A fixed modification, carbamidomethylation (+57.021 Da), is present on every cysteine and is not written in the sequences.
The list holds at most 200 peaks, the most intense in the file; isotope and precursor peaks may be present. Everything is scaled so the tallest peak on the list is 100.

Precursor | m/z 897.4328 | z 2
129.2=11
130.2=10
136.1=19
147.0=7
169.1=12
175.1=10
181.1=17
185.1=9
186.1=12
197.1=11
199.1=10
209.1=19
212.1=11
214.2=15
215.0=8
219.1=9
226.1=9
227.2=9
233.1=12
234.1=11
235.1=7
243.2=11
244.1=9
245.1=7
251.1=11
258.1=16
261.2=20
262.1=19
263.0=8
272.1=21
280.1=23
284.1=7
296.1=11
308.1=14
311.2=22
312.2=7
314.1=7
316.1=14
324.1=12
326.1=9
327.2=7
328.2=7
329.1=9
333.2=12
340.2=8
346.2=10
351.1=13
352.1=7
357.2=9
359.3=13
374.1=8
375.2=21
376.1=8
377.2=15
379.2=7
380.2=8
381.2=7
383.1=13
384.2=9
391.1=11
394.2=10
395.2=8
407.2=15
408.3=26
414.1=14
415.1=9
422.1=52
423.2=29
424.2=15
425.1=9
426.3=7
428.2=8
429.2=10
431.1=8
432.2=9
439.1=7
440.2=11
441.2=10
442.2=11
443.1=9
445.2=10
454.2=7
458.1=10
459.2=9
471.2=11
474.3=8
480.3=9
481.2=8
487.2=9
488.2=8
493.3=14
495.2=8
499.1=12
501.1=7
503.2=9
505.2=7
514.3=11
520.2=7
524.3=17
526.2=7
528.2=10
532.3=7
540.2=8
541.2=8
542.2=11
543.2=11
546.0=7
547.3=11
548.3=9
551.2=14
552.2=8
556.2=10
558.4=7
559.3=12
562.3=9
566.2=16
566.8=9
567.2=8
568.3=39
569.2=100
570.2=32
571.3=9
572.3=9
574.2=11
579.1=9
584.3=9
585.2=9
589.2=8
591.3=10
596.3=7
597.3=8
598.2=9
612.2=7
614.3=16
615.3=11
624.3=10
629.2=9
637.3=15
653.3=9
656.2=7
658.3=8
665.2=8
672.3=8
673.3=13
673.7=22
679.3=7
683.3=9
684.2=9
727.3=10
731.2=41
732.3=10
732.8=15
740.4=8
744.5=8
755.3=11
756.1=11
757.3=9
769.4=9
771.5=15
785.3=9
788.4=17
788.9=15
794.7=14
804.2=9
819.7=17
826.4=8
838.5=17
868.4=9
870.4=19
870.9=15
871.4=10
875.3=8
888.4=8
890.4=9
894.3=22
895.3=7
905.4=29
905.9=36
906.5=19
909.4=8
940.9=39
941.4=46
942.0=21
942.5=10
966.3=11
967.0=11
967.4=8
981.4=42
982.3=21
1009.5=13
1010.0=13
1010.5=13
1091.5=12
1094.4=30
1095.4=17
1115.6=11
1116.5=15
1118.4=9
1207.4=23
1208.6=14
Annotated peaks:
  147.0 y1 +K
  261.2 y2 +N
  408.3 y3 +F
  568.3 y4 +C
  731.2 y5 +Y
  894.3 y6 +Y
  981.4 y7 +S
  1094.4 y8 +I
  326.1 b3 +EPV
  440.2 b4 +N
  391.1 y3-NH3
  551.2 y4-NH3
  209.1 b2-H2O
  422.1 b4-H2O
  569.2 b5-H2O
  683.3 b6-NH3
  199.1 a2
  559.3 a5
  672.3 a6
  888.4 parent-H2O 2+
  136.1 Y immonium
  570.2 b5-H2O iso1
  732.3 y5 iso1
  895.3 y6 iso1
  982.3 y7 iso1
  1095.4 y8 iso1
Likeliest peptide: EPVNFLISYYCFNK - secure
PTMs: only the fixed ones
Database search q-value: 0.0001
Protein: Sulfotransferase (Tery_1486, Q115Q0)
Residues: 94-107
Species: Trichodesmium erythraeum

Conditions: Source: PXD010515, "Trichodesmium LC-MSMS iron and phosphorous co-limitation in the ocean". Material from Trichodesmium erythraeum IMS101 was analysed. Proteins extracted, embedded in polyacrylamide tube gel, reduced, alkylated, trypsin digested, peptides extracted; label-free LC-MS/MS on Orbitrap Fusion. Conditions of this sample: strain: IMS101. Digestion protease: trypsin. MS instrument: Orbitrap Fusion. The fragment scans are low resolution (about ±0.5 m/z).